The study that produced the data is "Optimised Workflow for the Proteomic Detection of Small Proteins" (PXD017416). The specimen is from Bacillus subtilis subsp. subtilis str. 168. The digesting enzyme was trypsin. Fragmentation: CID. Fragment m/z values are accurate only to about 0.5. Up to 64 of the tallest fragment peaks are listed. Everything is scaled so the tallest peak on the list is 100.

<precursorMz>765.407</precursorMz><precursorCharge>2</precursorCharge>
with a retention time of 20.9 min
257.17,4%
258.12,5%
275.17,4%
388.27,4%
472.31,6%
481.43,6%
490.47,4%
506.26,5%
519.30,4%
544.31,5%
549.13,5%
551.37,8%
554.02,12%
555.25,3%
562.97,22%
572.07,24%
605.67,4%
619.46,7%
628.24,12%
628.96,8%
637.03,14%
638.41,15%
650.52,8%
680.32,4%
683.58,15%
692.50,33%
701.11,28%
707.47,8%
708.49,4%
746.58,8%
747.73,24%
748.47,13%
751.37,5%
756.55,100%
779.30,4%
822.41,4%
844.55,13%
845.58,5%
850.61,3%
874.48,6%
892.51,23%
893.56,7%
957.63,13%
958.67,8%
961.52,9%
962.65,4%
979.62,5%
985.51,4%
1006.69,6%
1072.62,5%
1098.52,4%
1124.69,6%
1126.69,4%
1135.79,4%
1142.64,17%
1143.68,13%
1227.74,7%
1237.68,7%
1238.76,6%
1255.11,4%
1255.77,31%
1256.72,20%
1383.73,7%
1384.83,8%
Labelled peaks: [(275.17, "y2"), (388.27, "y3"), (551.37, "y4"), (638.41, "y5"), (850.61, "y7"), (1006.69, "y8"), (1135.79, "y9"), (637.03, "y10 2+"), (701.11, "y11 2+"), (680.32, "b5"), (779.30, "b6"), (892.51, "b7"), (979.62, "b8"), (1142.64, "b9"), (572.07, "b9 2+"), (1255.77, "b10"), (692.50, "b11 2+"), (257.17, "y2-H2O"), (506.26, "b4-H2O"), (874.48, "b7-H2O"), (961.52, "b8-H2O"), (1124.69, "b9-H2O"), (1237.68, "b10-H2O"), (683.58, "b11-H2O 2+"), (1227.74, "a10"), (628.24, "y10-H2O 2+ or b10 2+"), (756.55, "parent-H2O 2+"), (893.56, "b7 13C"), (1143.68, "b9 13C"), (1256.72, "b10 13C")]
Sequences that fit:
  EQHERVLSYIQK 99%
Modified residues: none
Elemental formula: C67H108N20O21
Theoretical neutral mass: 1528.7998 Da
From protein: Putative aldehyde dehydrogenase DhaS (dhaS, O34660)
Precursor neutral mass: 1528.799 Da
Residues the ladder does not order: none